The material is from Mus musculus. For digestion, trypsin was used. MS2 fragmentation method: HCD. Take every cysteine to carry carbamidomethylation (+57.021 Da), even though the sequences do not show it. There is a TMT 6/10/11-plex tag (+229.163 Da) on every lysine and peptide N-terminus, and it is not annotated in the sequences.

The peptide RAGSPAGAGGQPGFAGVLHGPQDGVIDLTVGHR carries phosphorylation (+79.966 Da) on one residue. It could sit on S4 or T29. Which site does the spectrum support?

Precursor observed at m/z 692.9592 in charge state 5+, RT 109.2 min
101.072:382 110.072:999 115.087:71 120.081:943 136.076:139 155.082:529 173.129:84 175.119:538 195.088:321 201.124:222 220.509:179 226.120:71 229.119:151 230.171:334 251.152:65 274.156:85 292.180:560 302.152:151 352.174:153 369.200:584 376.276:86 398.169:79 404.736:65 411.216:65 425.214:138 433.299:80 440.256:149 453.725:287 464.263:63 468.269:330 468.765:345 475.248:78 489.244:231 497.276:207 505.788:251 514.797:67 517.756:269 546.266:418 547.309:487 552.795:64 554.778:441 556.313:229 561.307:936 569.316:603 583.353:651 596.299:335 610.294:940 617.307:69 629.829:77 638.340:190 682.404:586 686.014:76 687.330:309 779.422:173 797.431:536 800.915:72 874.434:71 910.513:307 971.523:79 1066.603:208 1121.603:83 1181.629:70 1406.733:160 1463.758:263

Evidence: y5 at 569.316, b11++ at 610.294 and y6 at 682.404. Fits S4. Does not fit T29. The modified residue is S4: RAGS[Phospho]PAGAGGQPGFAGVLHGPQDGVIDLTVGHR.

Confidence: 99%
Marked peaks: 110.07: immonium H; 120.08: immonium F; 610.29: b11++; 561.31: b11-H3PO4++; 583.35: b4-H3PO4; 569.32: y5; 682.40: y6; 369.20: y3; 292.18: b4-H3PO4++; 175.12: y1; 797.43: y7; 155.08: int(PG); 546.27: b10++; 101.07: immonium Q; 468.77: b9-H3PO4++; 230.17: cleaved tag; 468.27: y4; 195.09: int(HG); 687.33: b13++; 910.51: y8; 453.73: b7++; 517.76: b9++; 1463.76: y14; 489.24: b8++; 201.12: int(TV); 1066.60: y10; 497.28: b10-H3PO4++; 638.34: b13-H3PO4++; 779.42: y7-H2O; 1406.73: y13; 352.17: y3-NH3; 302.15: int(PGF); 229.12: int(ID); 440.26: b8-H3PO4++; 425.21: b6++; 173.13: int(TV-CO); 1121.60: y22++; 398.17: int(GPQD); 800.92: y15++; 874.43: b17++; 226.12: int(QP); 1181.63: y11; 251.15: int(LH); 404.74: b7-H3PO4++